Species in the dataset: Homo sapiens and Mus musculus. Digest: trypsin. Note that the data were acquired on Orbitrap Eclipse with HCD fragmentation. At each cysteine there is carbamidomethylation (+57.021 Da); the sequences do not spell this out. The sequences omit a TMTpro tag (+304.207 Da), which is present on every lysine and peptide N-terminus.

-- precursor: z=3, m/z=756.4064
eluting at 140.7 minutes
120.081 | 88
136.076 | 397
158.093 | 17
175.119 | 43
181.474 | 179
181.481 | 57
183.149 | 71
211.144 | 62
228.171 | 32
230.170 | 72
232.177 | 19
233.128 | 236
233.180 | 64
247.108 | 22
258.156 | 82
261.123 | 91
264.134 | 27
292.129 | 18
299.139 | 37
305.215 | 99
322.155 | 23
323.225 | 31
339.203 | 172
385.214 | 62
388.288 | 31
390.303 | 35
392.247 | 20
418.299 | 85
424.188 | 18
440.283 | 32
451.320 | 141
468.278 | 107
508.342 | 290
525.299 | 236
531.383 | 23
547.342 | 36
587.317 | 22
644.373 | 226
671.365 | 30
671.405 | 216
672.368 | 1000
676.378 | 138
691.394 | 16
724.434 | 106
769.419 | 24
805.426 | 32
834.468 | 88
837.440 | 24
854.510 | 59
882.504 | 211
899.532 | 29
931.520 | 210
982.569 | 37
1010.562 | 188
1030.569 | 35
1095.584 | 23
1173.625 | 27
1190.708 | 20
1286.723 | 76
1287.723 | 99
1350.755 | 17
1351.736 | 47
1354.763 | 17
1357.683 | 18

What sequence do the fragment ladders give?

Taking the precursor at m/z 756.4064 with its charge of 3+, we get a neutral mass of 2266.197 Da.

Here is the y series, read from the C-terminus and starting from water plus a proton (19.018):
y1 451.320: +432.302 = K(+304.21)
y2 508.342: +57.022 = G
y3 671.405: +163.063 = Y
y4 834.468: +163.063 = Y
y5 931.520: +97.052 = P
Last y -> MH+ (whole peptide): 1335.68 = a stretch that the mass alone does not identify

The b ladder begins at 1.007 (a proton) and is read from the N-terminus:
b1 468.278: +467.271 = Y with the terminal +304.21
b2 525.299: +57.021 = G
b3 672.368: +147.069 = F
b4 769.419: +97.051 = P
b5 882.504: +113.085 = L/I
b6 1010.562: +128.058 = Q
b7 1173.625: +163.063 = Y

Joining the ladders at b 1173.625 and y 931.520: 163.07 = Y

The match is YGFPLQYYPYYGK (calculated mass 2266.196 Da). Note that the steps do not separate L from I.

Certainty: very high
Ion assignments: 451.320 y1, 508.342 y2, 671.405 y3, 834.468 y4, 931.520 y5, 468.278 b1, 525.299 b2, 672.368 b3, 769.419 b4, 882.504 b5, 1010.562 b6, 1173.625 b7, 440.283 a1, 644.373 a3, 854.510 a5, 982.569 a6, 183.149 PL-CO internal, 211.144 PL internal, 233.128 YP-CO internal, 261.123 YP internal, 264.134 QY-CO internal, 292.129 QY internal, 339.203 PLQ internal, 424.188 YYP internal, 120.081 immonium F, 136.076 immonium Y, 305.215 intact tag